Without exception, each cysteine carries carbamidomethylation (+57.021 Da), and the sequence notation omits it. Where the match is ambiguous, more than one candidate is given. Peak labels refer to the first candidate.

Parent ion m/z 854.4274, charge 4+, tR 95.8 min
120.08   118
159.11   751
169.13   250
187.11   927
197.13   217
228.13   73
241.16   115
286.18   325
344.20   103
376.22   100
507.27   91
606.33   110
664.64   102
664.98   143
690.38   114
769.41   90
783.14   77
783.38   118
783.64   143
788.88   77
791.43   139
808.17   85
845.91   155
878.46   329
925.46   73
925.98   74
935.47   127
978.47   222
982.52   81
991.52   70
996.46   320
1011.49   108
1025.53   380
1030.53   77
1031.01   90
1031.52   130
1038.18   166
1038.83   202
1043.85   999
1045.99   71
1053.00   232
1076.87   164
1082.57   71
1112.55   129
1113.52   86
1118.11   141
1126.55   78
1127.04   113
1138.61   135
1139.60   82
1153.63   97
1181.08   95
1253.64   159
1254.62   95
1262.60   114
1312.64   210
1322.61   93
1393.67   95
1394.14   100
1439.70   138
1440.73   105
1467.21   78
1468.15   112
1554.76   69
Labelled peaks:
* 376.22 = y3 +TQK
* 690.38 = y6 +NSL
* 791.43 = y7 +T
* 878.46 = y8 +S
* 1025.53 = y9 +F
* 1138.61 = y10 +I
* 1253.64 = y11 +D
* 845.91 = y14^2 +HNW
* 1031.01 = y18^2
* 1112.55 = y19^2 +Y
* 1181.08 = y20^2 +H
* 1262.60 = y21^2 +Y
* 1393.67 = y23^2 +YV
* 1467.21 = y24^2 +F
* 978.47 = y24^3
* 1011.49 = y25^3 +V
* 1043.85 = y26^3 +P
* 783.14 = y26^4
* 1076.87 = y27^3 +V
* 187.11 = b2 +SV
* 286.18 = b3 +V
* 1312.64 = b22^2
* 159.11 = a2
* 169.13 = int. VP-CO
* 197.13 = int. VP
* 344.20 = int. PVF
* 507.27 = int. PVFY
* 606.33 = int. PVFYV
* 120.08 = Imm-F
Leading candidate: SVVPVFYVYHYLEAGHNWDIFSTNSLTQK
Certainty: 99%
Mods: none; Molecular formula: C161H228N38O45; Mass error: +2.5 ppm; Explained intensity: 63%; Cleavages seen: 17 of 28; Measured neutral mass: 3413.680 Da; Termini: one end was not made by the enzyme; Order taken from the database: S1-V2, Y7-V8, L12-G15, H16-W18, N24-L26, T27-K29

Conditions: Cleavage enzyme: trypsin. The spectra come from Orbitrap Fusion Lumos, and fragmentation was by HCD.